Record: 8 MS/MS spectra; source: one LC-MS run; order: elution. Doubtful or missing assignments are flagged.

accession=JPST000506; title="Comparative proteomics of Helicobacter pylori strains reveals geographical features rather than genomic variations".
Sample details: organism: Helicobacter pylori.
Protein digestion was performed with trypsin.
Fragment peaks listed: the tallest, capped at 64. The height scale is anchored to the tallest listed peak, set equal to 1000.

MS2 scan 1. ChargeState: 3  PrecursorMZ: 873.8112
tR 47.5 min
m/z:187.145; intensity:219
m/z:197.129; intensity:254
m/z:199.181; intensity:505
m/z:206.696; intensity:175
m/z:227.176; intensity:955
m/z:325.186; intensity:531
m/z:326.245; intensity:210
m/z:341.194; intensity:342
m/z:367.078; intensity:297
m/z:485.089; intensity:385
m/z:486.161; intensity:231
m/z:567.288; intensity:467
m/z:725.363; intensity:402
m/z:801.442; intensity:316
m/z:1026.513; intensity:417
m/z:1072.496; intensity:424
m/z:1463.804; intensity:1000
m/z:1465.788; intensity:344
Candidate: LIVFLNENNVPVQLTSISAPEH[+57.0215]K
Match confidence: toss-up, 40%
Alternatives: n/a
Interpreted peaks:
m/z:187.145; intensity:219; label:unassigned
m/z:197.129; intensity:254; label:internal-VP
m/z:199.181; intensity:505; label:a2
m/z:206.696; intensity:175; label:unassigned
m/z:227.176; intensity:955; label:b2
m/z:325.186; intensity:531; label:internal-PVQ
m/z:326.245; intensity:210; label:b3
m/z:341.194; intensity:342; label:y2
m/z:367.078; intensity:297; label:unassigned
m/z:485.089; intensity:385; label:unassigned
m/z:486.161; intensity:231; label:unassigned
m/z:567.288; intensity:467; label:y4
m/z:725.363; intensity:402; label:y6
m/z:801.442; intensity:316; label:unassigned
m/z:1026.513; intensity:417; label:y9
m/z:1072.496; intensity:424; label:unassigned
m/z:1463.804; intensity:1000; label:y13
m/z:1465.788; intensity:344; label:unassigned

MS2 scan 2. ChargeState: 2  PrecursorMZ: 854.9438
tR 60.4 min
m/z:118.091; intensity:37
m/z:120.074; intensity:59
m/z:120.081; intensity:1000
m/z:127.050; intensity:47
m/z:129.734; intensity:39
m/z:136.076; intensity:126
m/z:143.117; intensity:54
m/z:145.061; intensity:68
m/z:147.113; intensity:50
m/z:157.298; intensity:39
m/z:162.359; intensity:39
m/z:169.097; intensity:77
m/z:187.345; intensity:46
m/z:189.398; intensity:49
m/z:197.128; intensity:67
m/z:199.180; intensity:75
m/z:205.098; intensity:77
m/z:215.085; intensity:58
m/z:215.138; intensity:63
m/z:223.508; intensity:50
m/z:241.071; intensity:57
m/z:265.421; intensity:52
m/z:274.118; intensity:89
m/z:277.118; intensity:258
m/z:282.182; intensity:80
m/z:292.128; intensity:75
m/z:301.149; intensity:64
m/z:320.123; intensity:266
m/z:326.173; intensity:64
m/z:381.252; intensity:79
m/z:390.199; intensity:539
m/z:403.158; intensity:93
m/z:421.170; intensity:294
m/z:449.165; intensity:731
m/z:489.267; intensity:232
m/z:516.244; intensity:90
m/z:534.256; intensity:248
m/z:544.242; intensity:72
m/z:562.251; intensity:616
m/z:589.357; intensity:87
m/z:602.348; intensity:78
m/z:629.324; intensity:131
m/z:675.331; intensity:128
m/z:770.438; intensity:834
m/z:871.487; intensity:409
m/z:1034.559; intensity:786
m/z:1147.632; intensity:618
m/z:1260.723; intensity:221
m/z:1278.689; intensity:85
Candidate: N[+0.9840]GFEIIYTPALVNEK
Match confidence: near certain, 98%
Alternatives: n/a
Error: +0.6 ppm; Matched intensity: 84%; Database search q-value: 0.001; Protein match: Serine--tRNA ligase (serS, P56458)
Interpreted peaks:
m/z:118.091; intensity:37; label:unassigned
m/z:120.074; intensity:59; label:unassigned
m/z:120.081; intensity:1000; label:immonium F
m/z:127.050; intensity:47; label:unassigned
m/z:129.734; intensity:39; label:unassigned
m/z:136.076; intensity:126; label:immonium Y
m/z:143.117; intensity:54; label:unassigned
m/z:145.061; intensity:68; label:a2
m/z:147.113; intensity:50; label:y1
m/z:157.298; intensity:39; label:unassigned
m/z:162.359; intensity:39; label:unassigned
m/z:169.097; intensity:77; label:internal-PA
m/z:187.345; intensity:46; label:unassigned
m/z:189.398; intensity:49; label:unassigned
m/z:197.128; intensity:67; label:unassigned
m/z:199.180; intensity:75; label:unassigned
m/z:205.098; intensity:77; label:internal-GF
m/z:215.085; intensity:58; label:unassigned
m/z:215.138; intensity:63; label:unassigned
m/z:223.508; intensity:50; label:unassigned
m/z:241.071; intensity:57; label:unassigned
m/z:265.421; intensity:52; label:unassigned
m/z:274.118; intensity:89; label:unassigned
m/z:277.118; intensity:258; label:internal-FE
m/z:282.182; intensity:80; label:internal-PAL
m/z:292.128; intensity:75; label:a3
m/z:301.149; intensity:64; label:unassigned
m/z:320.123; intensity:266; label:b3
m/z:326.173; intensity:64; label:unassigned
m/z:381.252; intensity:79; label:internal-PALV
m/z:390.199; intensity:539; label:y3
m/z:403.158; intensity:93; label:unassigned
m/z:421.170; intensity:294; label:a4
m/z:449.165; intensity:731; label:b4
m/z:489.267; intensity:232; label:y4
m/z:516.244; intensity:90; label:unassigned
m/z:534.256; intensity:248; label:a5
m/z:544.242; intensity:72; label:b5-H2O
m/z:562.251; intensity:616; label:b5
m/z:589.357; intensity:87; label:unassigned
m/z:602.348; intensity:78; label:y5
m/z:629.324; intensity:131; label:unassigned
m/z:675.331; intensity:128; label:b6
m/z:770.438; intensity:834; label:y7
m/z:871.487; intensity:409; label:y8
m/z:1034.559; intensity:786; label:y9
m/z:1147.632; intensity:618; label:y10
m/z:1260.723; intensity:221; label:y11
m/z:1278.689; intensity:85; label:unassigned

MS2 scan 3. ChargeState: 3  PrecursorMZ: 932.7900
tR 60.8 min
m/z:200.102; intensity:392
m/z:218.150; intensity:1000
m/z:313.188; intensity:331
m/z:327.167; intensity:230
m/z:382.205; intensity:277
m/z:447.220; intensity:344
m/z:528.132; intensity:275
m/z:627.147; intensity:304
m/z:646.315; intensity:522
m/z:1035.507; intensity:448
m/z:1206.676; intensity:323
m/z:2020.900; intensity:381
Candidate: QALSQEEIQNKVDFMEFLAQNN[+0.9840]AK
Match confidence: likely, 80%
Alternatives: QALSQEEIQNKVDFMEFLAQN[+0.9840]NAK (long shot, 10%)
The fragments leave the site open.
Protein match: CagA (cagA, Q6VRJ6)
Interpreted peaks, taking the likeliest candidate:
m/z:200.102; intensity:392; label:b2
m/z:218.150; intensity:1000; label:y2
m/z:313.188; intensity:331; label:b3
m/z:327.167; intensity:230; label:unassigned
m/z:382.205; intensity:277; label:b4-H2O
m/z:447.220; intensity:344; label:y4
m/z:528.132; intensity:275; label:unassigned
m/z:627.147; intensity:304; label:unassigned
m/z:646.315; intensity:522; label:y6
m/z:1035.507; intensity:448; label:y9
m/z:1206.676; intensity:323; label:unassigned
m/z:2020.900; intensity:381; label:unassigned

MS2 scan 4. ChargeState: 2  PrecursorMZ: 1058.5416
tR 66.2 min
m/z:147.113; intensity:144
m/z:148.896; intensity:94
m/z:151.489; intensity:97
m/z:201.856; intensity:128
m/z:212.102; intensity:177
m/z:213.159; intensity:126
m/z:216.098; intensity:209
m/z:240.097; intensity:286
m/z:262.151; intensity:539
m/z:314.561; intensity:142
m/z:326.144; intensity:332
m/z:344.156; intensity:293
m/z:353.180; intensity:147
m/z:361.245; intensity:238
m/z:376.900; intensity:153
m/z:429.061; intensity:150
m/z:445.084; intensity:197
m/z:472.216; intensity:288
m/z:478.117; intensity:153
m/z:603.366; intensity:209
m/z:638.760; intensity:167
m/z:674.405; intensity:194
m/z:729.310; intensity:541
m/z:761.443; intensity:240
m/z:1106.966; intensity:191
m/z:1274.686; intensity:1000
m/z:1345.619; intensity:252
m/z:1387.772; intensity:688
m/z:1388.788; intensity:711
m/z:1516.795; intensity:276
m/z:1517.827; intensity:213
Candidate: [+57.0215]-ASQQQELGDLDLSALETLK
Match confidence: likely, 65%
Alternatives: n/a
Interpreted peaks:
m/z:147.113; intensity:144; label:y1
m/z:148.896; intensity:94; label:unassigned
m/z:151.489; intensity:97; label:unassigned
m/z:201.856; intensity:128; label:unassigned
m/z:212.102; intensity:177; label:unassigned
m/z:213.159; intensity:126; label:unassigned
m/z:216.098; intensity:209; label:b2
m/z:240.097; intensity:286; label:unassigned
m/z:262.151; intensity:539; label:unassigned
m/z:314.561; intensity:142; label:unassigned
m/z:326.144; intensity:332; label:b3-H2O
m/z:344.156; intensity:293; label:b3
m/z:353.180; intensity:147; label:unassigned
m/z:361.245; intensity:238; label:y3
m/z:376.900; intensity:153; label:unassigned
m/z:429.061; intensity:150; label:unassigned
m/z:445.084; intensity:197; label:unassigned
m/z:472.216; intensity:288; label:b4
m/z:478.117; intensity:153; label:unassigned
m/z:603.366; intensity:209; label:y5
m/z:638.760; intensity:167; label:unassigned
m/z:674.405; intensity:194; label:y6
m/z:729.310; intensity:541; label:b6
m/z:761.443; intensity:240; label:y7
m/z:1106.966; intensity:191; label:unassigned
m/z:1274.686; intensity:1000; label:y12
m/z:1345.619; intensity:252; label:unassigned
m/z:1387.772; intensity:688; label:y13
m/z:1388.788; intensity:711; label:y13 isotope
m/z:1516.795; intensity:276; label:y14
m/z:1517.827; intensity:213; label:unassigned

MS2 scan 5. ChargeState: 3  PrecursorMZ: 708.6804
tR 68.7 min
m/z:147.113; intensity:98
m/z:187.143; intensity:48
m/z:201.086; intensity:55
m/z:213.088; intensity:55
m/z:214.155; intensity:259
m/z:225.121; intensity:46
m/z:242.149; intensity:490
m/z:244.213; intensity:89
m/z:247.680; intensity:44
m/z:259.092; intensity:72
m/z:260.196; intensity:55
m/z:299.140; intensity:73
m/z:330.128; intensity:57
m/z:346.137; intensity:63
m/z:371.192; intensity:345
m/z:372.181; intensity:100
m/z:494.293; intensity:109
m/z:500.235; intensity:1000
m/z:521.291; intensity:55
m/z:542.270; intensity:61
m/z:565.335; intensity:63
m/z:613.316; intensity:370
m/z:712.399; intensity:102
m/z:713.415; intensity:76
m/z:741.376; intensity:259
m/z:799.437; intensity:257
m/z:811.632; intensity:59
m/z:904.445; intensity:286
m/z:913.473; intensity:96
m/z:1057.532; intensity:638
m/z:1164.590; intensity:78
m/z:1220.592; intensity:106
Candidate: [+57.0215]-IAEELQYYGSNSFASFIK
Match confidence: likely, 75%
Alternatives: n/a
Interpreted peaks:
m/z:147.113; intensity:98; label:y1
m/z:187.143; intensity:48; label:unassigned
m/z:201.086; intensity:55; label:internal-AE
m/z:213.088; intensity:55; label:unassigned
m/z:214.155; intensity:259; label:a2
m/z:225.121; intensity:46; label:unassigned
m/z:242.149; intensity:490; label:b2
m/z:244.213; intensity:89; label:unassigned
m/z:247.680; intensity:44; label:unassigned
m/z:259.092; intensity:72; label:internal-EE
m/z:260.196; intensity:55; label:y2
m/z:299.140; intensity:73; label:unassigned
m/z:330.128; intensity:57; label:internal-AEE
m/z:346.137; intensity:63; label:internal-GSNS
m/z:371.192; intensity:345; label:b3
m/z:372.181; intensity:100; label:internal-EEL
m/z:494.293; intensity:109; label:y4
m/z:500.235; intensity:1000; label:b4
m/z:521.291; intensity:55; label:unassigned
m/z:542.270; intensity:61; label:unassigned
m/z:565.335; intensity:63; label:y5
m/z:613.316; intensity:370; label:b5
m/z:712.399; intensity:102; label:y6
m/z:713.415; intensity:76; label:unassigned
m/z:741.376; intensity:259; label:b6
m/z:799.437; intensity:257; label:y7
m/z:811.632; intensity:59; label:unassigned
m/z:904.445; intensity:286; label:b7
m/z:913.473; intensity:96; label:y8
m/z:1057.532; intensity:638; label:y10
m/z:1164.590; intensity:78; label:unassigned
m/z:1220.592; intensity:106; label:y11

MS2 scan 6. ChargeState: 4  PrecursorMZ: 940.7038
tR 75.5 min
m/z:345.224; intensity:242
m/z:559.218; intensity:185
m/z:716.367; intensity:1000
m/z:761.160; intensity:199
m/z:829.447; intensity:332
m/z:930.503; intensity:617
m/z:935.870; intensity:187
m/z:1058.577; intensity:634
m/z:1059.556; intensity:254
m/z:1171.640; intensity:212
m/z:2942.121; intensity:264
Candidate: NNPYSPQGIDTNYYLNQNSYNQIQTINQELGR
Match confidence: toss-up, 55%
Alternatives: n/a
Interpreted peaks:
m/z:345.224; intensity:242; label:y3
m/z:559.218; intensity:185; label:b5-NH3
m/z:716.367; intensity:1000; label:y6
m/z:761.160; intensity:199; label:unassigned
m/z:829.447; intensity:332; label:y7
m/z:930.503; intensity:617; label:y8
m/z:935.870; intensity:187; label:unassigned
m/z:1058.577; intensity:634; label:unassigned
m/z:1059.556; intensity:254; label:unassigned
m/z:1171.640; intensity:212; label:y10
m/z:2942.121; intensity:264; label:unassigned

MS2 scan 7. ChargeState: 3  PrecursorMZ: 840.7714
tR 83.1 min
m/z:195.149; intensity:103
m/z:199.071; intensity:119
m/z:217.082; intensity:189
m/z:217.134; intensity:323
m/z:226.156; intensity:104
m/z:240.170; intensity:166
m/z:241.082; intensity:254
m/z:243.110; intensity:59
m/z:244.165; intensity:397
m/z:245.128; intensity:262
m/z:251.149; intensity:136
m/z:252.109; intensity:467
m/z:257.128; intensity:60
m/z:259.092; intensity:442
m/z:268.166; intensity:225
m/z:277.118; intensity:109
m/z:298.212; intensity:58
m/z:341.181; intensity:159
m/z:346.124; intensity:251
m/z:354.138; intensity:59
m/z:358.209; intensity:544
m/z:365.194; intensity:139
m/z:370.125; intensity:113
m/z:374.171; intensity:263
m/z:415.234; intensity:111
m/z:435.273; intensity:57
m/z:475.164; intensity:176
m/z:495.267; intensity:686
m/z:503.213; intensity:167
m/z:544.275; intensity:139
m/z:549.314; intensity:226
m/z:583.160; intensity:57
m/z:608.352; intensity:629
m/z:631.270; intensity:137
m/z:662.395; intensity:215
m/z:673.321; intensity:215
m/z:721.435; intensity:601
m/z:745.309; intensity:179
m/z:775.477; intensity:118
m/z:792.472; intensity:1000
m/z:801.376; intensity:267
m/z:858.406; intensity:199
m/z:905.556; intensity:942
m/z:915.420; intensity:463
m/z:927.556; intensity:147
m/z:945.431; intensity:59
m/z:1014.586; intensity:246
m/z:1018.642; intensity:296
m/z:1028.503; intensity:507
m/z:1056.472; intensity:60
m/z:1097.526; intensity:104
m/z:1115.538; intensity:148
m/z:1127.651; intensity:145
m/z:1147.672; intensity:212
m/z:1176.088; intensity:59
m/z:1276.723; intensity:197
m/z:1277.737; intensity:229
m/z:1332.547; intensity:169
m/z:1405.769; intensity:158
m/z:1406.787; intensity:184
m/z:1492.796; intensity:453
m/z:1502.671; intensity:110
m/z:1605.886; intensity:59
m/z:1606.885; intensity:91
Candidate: [+57.0215]-IPFEEQNLSEEEILALLHNPK
Match confidence: likely, 75%
Alternatives: n/a
Interpreted peaks:
m/z:195.149; intensity:103; label:unassigned
m/z:199.071; intensity:119; label:internal-SE-H2O
m/z:217.082; intensity:189; label:internal-SE
m/z:217.134; intensity:323; label:internal-PF-CO
m/z:226.156; intensity:104; label:y2-H2O
m/z:240.170; intensity:166; label:a2
m/z:241.082; intensity:254; label:internal-EE-H2O
m/z:243.110; intensity:59; label:internal-QN
m/z:244.165; intensity:397; label:y2
m/z:245.128; intensity:262; label:internal-PF
m/z:251.149; intensity:136; label:internal-LH
m/z:252.109; intensity:467; label:internal-HN
m/z:257.128; intensity:60; label:unassigned
m/z:259.092; intensity:442; label:internal-EE
m/z:268.166; intensity:225; label:b2
m/z:277.118; intensity:109; label:internal-FE
m/z:298.212; intensity:58; label:internal-ILA
m/z:341.181; intensity:159; label:y3-NH3
m/z:346.124; intensity:251; label:internal-SEE
m/z:354.138; intensity:59; label:unassigned
m/z:358.209; intensity:544; label:y3
m/z:365.194; intensity:139; label:internal-LHN
m/z:370.125; intensity:113; label:unassigned
m/z:374.171; intensity:263; label:internal-PFE
m/z:415.234; intensity:111; label:b3
m/z:435.273; intensity:57; label:internal-ALLH
m/z:475.164; intensity:176; label:internal-SEEE
m/z:495.267; intensity:686; label:y4
m/z:503.213; intensity:167; label:internal-PFEE
m/z:544.275; intensity:139; label:b4
m/z:549.314; intensity:226; label:unassigned
m/z:583.160; intensity:57; label:unassigned
m/z:608.352; intensity:629; label:y5
m/z:631.270; intensity:137; label:internal-PFEEQ
m/z:662.395; intensity:215; label:unassigned
m/z:673.321; intensity:215; label:b5
m/z:721.435; intensity:601; label:y6
m/z:745.309; intensity:179; label:internal-PFEEQN
m/z:775.477; intensity:118; label:unassigned
m/z:792.472; intensity:1000; label:y7
m/z:801.376; intensity:267; label:b6
m/z:858.406; intensity:199; label:unassigned
m/z:905.556; intensity:942; label:y8
m/z:915.420; intensity:463; label:b7
m/z:927.556; intensity:147; label:unassigned
m/z:945.431; intensity:59; label:unassigned
m/z:1014.586; intensity:246; label:unassigned
m/z:1018.642; intensity:296; label:y9
m/z:1028.503; intensity:507; label:b8
m/z:1056.472; intensity:60; label:unassigned
m/z:1097.526; intensity:104; label:b9-H2O
m/z:1115.538; intensity:148; label:b9
m/z:1127.651; intensity:145; label:unassigned
m/z:1147.672; intensity:212; label:y10
m/z:1176.088; intensity:59; label:unassigned
m/z:1276.723; intensity:197; label:y11
m/z:1277.737; intensity:229; label:y11 isotope
m/z:1332.547; intensity:169; label:unassigned
m/z:1405.769; intensity:158; label:y12
m/z:1406.787; intensity:184; label:y12 isotope
m/z:1492.796; intensity:453; label:y13
m/z:1502.671; intensity:110; label:b12
m/z:1605.886; intensity:59; label:y14
m/z:1606.885; intensity:91; label:y14 isotope

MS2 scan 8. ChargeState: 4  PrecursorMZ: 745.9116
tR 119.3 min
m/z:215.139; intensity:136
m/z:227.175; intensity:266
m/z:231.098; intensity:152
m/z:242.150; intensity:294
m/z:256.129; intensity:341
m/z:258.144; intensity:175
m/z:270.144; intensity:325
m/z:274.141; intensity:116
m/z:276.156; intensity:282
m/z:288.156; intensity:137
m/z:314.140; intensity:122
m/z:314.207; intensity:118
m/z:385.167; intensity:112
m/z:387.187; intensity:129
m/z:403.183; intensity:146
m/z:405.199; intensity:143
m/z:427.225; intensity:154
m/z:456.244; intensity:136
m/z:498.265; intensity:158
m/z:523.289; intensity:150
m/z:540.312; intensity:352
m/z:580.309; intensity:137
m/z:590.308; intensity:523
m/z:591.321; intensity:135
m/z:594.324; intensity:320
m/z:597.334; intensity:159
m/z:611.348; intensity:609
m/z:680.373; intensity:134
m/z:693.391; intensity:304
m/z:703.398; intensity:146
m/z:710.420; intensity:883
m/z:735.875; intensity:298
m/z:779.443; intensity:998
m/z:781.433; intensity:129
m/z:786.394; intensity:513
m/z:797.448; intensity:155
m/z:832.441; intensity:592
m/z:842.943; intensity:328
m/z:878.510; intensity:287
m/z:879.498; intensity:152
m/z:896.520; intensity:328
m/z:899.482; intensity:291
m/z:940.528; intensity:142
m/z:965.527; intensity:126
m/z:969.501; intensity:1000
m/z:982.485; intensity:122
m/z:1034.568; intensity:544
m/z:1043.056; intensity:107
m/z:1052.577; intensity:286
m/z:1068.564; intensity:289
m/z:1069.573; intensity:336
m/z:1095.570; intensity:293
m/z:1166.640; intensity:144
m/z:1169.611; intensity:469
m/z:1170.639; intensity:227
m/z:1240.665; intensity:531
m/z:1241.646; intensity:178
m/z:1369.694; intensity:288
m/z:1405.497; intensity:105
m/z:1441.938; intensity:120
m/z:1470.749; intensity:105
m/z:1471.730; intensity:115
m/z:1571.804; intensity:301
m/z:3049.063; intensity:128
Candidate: IALQNAVSVSSLLLTTEATVHEIK[+57.0215]EEK
Match confidence: very likely, 90%
Alternatives: n/a
Error: +1.5 ppm; Matched intensity: 84%; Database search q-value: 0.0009; Protein match: Chaperonin GroEL (groEL, P42383)
Interpreted peaks:
m/z:215.139; intensity:136; label:internal-LT
m/z:227.175; intensity:266; label:internal-LL
m/z:231.098; intensity:152; label:internal-TE
m/z:242.150; intensity:294; label:internal-LQ
m/z:256.129; intensity:341; label:internal-SVS-H2O
m/z:258.144; intensity:175; label:y2-H2O
m/z:270.144; intensity:325; label:internal-SSL-H2O
m/z:274.141; intensity:116; label:internal-SVS
m/z:276.156; intensity:282; label:y2
m/z:288.156; intensity:137; label:internal-SSL
m/z:314.140; intensity:122; label:internal-QNA
m/z:314.207; intensity:118; label:internal-SLL
m/z:385.167; intensity:112; label:unassigned
m/z:387.187; intensity:129; label:y3-H2O
m/z:403.183; intensity:146; label:internal-TTEA
m/z:405.199; intensity:143; label:y3
m/z:427.225; intensity:154; label:internal-ALQN
m/z:456.244; intensity:136; label:unassigned
m/z:498.265; intensity:158; label:unassigned
m/z:523.289; intensity:150; label:b5-NH3
m/z:540.312; intensity:352; label:b5
m/z:580.309; intensity:137; label:unassigned
m/z:590.308; intensity:523; label:y4
m/z:591.321; intensity:135; label:y4 isotope
m/z:594.324; intensity:320; label:b6-NH3
m/z:597.334; intensity:159; label:unassigned
m/z:611.348; intensity:609; label:b6
m/z:680.373; intensity:134; label:unassigned
m/z:693.391; intensity:304; label:b7-NH3
m/z:703.398; intensity:146; label:y5
m/z:710.420; intensity:883; label:b7
m/z:735.875; intensity:298; label:y12++
m/z:779.443; intensity:998; label:b8-H2O
m/z:781.433; intensity:129; label:unassigned
m/z:786.394; intensity:513; label:y13++
m/z:797.448; intensity:155; label:b8
m/z:832.441; intensity:592; label:y6
m/z:842.943; intensity:328; label:y14++
m/z:878.510; intensity:287; label:b9-H2O
m/z:879.498; intensity:152; label:b9-NH3
m/z:896.520; intensity:328; label:b9
m/z:899.482; intensity:291; label:y15++
m/z:940.528; intensity:142; label:unassigned
m/z:965.527; intensity:126; label:b10-H2O
m/z:969.501; intensity:1000; label:y7
m/z:982.485; intensity:122; label:unassigned
m/z:1034.568; intensity:544; label:unassigned
m/z:1043.056; intensity:107; label:y18++
m/z:1052.577; intensity:286; label:b11-H2O
m/z:1068.564; intensity:289; label:y8
m/z:1069.573; intensity:336; label:y8 isotope
m/z:1095.570; intensity:293; label:unassigned
m/z:1166.640; intensity:144; label:b12-NH3
m/z:1169.611; intensity:469; label:y9
m/z:1170.639; intensity:227; label:unassigned
m/z:1240.665; intensity:531; label:y10
m/z:1241.646; intensity:178; label:unassigned
m/z:1369.694; intensity:288; label:y11
m/z:1405.497; intensity:105; label:unassigned
m/z:1441.938; intensity:120; label:unassigned
m/z:1470.749; intensity:105; label:y12
m/z:1471.730; intensity:115; label:y12 isotope
m/z:1571.804; intensity:301; label:y13
m/z:3049.063; intensity:128; label:unassigned